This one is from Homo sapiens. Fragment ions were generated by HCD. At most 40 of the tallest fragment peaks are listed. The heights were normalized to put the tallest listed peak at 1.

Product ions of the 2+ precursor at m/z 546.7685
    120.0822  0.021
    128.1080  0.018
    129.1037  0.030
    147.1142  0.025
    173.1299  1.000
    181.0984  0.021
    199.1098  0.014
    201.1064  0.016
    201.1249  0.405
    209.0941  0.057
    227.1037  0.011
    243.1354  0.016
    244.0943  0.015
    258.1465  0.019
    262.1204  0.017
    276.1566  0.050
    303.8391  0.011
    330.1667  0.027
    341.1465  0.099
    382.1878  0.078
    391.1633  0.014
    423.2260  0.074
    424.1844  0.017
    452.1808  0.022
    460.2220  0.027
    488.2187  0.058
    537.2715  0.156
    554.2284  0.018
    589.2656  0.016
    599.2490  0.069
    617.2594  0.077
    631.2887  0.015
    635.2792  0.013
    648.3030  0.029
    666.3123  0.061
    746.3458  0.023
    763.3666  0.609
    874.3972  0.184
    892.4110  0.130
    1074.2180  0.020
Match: SLEPENFEK (secure, 99%)
Mods: none; Elemental formula: C48H73N11O18; Monoisotopic mass: 1091.5135 Da; Share of listed intensity explained: 92%; Neutral mass: 1091.522 Da
What each peak is:
- 120.0822: imm F
- 129.1037: y1-H2O
- 147.1142: y1
- 173.1299: a2
- 199.1098: internal EP-CO
- 201.1249: b2
- 209.0941: internal EP-H2O
- 227.1037: internal EP
- 243.1354: internal LE
- 244.0943: internal EN
- 258.1465: y2-H2O
- 262.1204: internal NF
- 276.1566: y2
- 330.1667: b3
- 341.1465: internal PEN
- 382.1878: y6^2
- 391.1633: internal ENF
- 423.2260: y3
- 488.2187: internal PENF
- 537.2715: y4
- 617.2594: internal PENFE
- 648.3030: y5-H2O
- 666.3123: y5
- 746.3458: y6-NH3
- 763.3666: y6
- 874.3972: y7-H2O
- 892.4110: y7